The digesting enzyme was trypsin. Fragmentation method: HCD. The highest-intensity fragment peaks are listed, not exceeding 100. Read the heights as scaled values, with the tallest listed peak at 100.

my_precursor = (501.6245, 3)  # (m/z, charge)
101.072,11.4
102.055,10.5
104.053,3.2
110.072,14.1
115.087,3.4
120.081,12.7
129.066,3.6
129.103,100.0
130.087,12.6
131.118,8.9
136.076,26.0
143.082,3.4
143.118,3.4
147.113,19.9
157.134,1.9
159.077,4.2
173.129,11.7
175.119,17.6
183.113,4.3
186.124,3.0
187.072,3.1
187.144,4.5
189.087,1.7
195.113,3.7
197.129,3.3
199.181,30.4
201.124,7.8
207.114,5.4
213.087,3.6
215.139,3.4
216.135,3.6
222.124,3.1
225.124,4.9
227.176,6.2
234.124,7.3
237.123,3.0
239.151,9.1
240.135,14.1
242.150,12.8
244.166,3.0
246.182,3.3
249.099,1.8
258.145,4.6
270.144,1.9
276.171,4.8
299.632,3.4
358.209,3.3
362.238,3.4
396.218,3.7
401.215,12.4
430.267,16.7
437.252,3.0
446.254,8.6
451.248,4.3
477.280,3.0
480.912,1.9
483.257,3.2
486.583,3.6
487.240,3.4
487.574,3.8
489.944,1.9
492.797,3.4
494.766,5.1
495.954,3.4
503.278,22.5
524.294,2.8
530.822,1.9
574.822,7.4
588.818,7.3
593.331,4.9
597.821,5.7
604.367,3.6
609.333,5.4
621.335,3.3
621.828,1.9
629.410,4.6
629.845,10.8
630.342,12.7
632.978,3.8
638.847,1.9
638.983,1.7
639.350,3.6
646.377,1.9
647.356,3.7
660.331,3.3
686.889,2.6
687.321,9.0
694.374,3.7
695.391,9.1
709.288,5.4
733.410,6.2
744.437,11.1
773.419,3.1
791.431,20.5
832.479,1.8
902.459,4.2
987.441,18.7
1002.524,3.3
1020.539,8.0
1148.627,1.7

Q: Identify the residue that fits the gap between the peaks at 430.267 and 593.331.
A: The observed gap, 163.064, agrees with the residue mass of tyrosine (Y), 163.063.

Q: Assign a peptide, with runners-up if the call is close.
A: ILQKTQPTYPSVK
Posterior probability: 0.99

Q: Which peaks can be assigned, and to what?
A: immonium Q 101.072; y1-H2O 129.103; y1-NH3 130.087; immonium Y 136.076; y1 147.113; a2 199.181; b2 227.176; y2 246.182; internal QKT 358.209; y7^2+ 396.218; y4 430.267; y8-H2O^2+ 451.248; precursor-NH3^3+ 495.954; y10^2+ 574.822; y5 593.331; y11-H2O^2+ 629.845; y11-NH3^2+ 630.342; y11^2+ 638.847; y6 694.374; y12^2+ 695.391; y7-H2O 773.419; y7 791.431; y8-NH3 902.459; y9-H2O 1002.524; y9 1020.539; y10 1148.627

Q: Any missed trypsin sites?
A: The missed-cleavage count is 1, with no cut after K4.

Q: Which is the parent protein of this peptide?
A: NF-kappa-B-repressing factor (NKRF, O15226), residues 408 to 420.

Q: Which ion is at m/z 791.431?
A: m/z 791.431: y7, the last 7 residues (PTYPSVK), charge 1+.

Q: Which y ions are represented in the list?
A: y1, y2, y4, y5, y6, y7, y9, y10, y11 and y12.